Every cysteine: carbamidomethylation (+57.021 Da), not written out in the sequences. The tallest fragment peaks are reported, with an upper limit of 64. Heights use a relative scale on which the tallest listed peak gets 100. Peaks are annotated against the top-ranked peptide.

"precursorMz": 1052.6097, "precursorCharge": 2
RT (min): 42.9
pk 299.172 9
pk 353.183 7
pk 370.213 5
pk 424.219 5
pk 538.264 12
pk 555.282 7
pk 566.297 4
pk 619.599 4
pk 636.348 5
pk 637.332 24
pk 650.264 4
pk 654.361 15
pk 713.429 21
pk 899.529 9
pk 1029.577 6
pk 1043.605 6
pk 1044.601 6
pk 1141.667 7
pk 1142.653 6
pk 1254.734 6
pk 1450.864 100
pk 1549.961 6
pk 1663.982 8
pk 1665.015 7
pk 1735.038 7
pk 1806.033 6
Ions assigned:
- 713.429: y7
- 899.529: y9 +SV
- 1141.667: y11 +LE
- 1254.734: y12 +L
- 1450.864: y14 +PV
- 1549.961: y15 +V
- 1663.982: y16 +N
- 1735.038: y17 +A
- 1806.033: y18 +A
- 299.172: b3 +QAV
- 370.213: b4 +A
- 555.282: b6 +AN
- 654.361: b7 +V
- 353.183: b4-NH3
- 424.219: b5-NH3
- 538.264: b6-NH3
- 636.348: b7-H2O
- 637.332: b7-NH3
- 1043.605: precursor-H2O++
Possible sequences:
- QAVAANVPVLLESVPSLLGAR - uncertain, 45%
- QAVAANVPVLLESVPSILGAR - uncertain, 45%
I/L variants: identical fragment masses.
Neutral mass: 2103.205 Da

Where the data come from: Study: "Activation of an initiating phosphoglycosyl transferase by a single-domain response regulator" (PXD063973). The sample was sourced from Myxococcus xanthus DK 1622. Peptides were generated by digestion with trypsin. The fragmentation method was HCD, and the measurements were made on Orbitrap Exploris 480.